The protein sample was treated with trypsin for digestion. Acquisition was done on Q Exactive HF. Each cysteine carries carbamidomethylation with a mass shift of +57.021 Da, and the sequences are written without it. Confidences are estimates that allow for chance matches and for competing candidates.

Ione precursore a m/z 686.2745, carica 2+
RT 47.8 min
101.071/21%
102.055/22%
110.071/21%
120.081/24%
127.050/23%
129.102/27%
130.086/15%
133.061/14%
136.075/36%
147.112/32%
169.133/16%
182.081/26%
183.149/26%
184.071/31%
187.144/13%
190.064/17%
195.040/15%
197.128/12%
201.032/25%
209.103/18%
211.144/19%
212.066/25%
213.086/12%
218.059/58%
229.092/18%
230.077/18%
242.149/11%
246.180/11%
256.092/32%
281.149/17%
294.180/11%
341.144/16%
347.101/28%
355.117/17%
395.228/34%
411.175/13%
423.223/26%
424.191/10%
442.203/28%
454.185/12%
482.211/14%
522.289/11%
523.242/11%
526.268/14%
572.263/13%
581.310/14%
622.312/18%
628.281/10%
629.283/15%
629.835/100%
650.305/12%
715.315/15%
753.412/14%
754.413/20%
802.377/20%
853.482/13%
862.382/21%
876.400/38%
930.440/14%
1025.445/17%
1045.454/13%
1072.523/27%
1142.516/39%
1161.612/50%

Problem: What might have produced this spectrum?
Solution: GCEYFSWHATN
Certainty: high, 99%

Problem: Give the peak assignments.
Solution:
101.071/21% none
102.055/22% immonium E
110.071/21% immonium H
120.081/24% immonium F
127.050/23% none
129.102/27% none
130.086/15% none
133.061/14% y1
136.075/36% immonium Y
147.112/32% none
169.133/16% none
182.081/26% none
183.149/26% none
184.071/31% none
187.144/13% none
190.064/17% a2
195.040/15% none
197.128/12% none
201.032/25% none
209.103/18% none
211.144/19% none
212.066/25% none
213.086/12% none
218.059/58% b2
229.092/18% none
230.077/18% none
242.149/11% none
246.180/11% none
256.092/32% none
281.149/17% none
294.180/11% none
341.144/16% none
347.101/28% b3
355.117/17% none
395.228/34% none
411.175/13% internal-SWH
423.223/26% none
424.191/10% y4-H2O
442.203/28% y4
454.185/12% none
482.211/14% internal-SWHA
522.289/11% none
523.242/11% none
526.268/14% none
572.263/13% none
581.310/14% none
622.312/18% none
628.281/10% y5
629.283/15% none
629.835/100% none
650.305/12% none
715.315/15% y6
753.412/14% none
754.413/20% none
802.377/20% none
853.482/13% none
862.382/21% y7
876.400/38% none
930.440/14% none
1025.445/17% y8
1045.454/13% none
1072.523/27% none
1142.516/39% none
1161.612/50% none

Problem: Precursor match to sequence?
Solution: We calculate m/z 686.2748, so the error is -0.4 ppm.

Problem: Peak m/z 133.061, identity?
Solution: The ion y1 accounts for m/z 133.061: the last residue (N), charge 1+.

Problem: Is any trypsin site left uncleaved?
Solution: The peptide contains none.

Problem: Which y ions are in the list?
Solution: y1, y4, y5, y6, y7 and y8.